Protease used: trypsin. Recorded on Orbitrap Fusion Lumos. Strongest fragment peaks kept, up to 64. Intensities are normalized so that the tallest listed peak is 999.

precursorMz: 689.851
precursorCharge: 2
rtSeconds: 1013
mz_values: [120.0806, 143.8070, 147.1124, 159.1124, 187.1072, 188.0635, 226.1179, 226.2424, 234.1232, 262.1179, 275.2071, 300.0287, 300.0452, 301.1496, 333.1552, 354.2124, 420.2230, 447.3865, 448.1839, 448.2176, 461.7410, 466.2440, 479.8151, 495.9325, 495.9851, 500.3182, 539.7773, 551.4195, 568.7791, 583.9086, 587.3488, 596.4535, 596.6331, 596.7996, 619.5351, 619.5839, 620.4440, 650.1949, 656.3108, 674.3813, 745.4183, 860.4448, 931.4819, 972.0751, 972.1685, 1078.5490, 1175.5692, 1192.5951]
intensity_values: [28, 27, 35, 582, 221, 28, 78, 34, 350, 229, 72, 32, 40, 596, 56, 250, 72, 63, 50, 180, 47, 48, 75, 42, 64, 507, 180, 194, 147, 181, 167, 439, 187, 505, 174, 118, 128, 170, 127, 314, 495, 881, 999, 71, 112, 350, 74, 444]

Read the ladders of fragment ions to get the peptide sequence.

Taking the precursor at m/z 689.851 with its charge of 2+, we get a neutral mass of 1377.687 Da.

Reading from the C-terminal end, the y series starts at water plus a proton (19.018):
y1 147.1124: +128.0946 = K
y2 275.2071: +128.0947 = K
y4 500.3182: +225.1111 = a mass that would fit P + Q
y5 587.3488: +87.0306 = S
y6 674.3813: +87.0325 = S
y7 745.4183: +71.0370 = A
y8 860.4448: +115.0265 = D
y9 931.4819: +71.0371 = A
y10 1078.5490: +147.0671 = F
y11 1192.5951: +114.0461 = N
Delta mass, final y ion to intact peptide (MH+): 186.10 = a mass that would fit S + V

b ladder, starting at 1.007 for a proton, read from the N-terminus:
b2 187.1072: +186.0999 = a mass that would fit S + V
b3 301.1496: +114.0424 = N
b4 448.2176: +147.0680 = F

Result: [gap 186.0999]NFADASS[gap 225.1111]KK, incomplete where a mass is shown.

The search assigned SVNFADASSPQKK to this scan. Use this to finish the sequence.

186.0999 = SV (calculated 186.100)
225.1111 = PQ (calculated 225.111)
The peptide's calculated mass is 1377.689 Da.

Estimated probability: 99%
Assignments:
  120.0806 imm(F)
  147.1124 y1
  159.1124 a2
  187.1072 b2
  226.1179 PQ internal
  234.1232 NF-28 internal
  262.1179 NF internal
  275.2071 y2
  301.1496 b3
  333.1552 NFA internal
  354.2124 PQK internal
  420.2230 a4
  448.1839 NFAD internal
  448.2176 b4
  466.2440 y9^2
  500.3182 y4
  539.7773 y10^2
  587.3488 y5
  596.7996 y11^2
  674.3813 y6
  745.4183 y7
  860.4448 y8
  931.4819 y9
  1078.5490 y10
  1175.5692 y11-17
  1192.5951 y11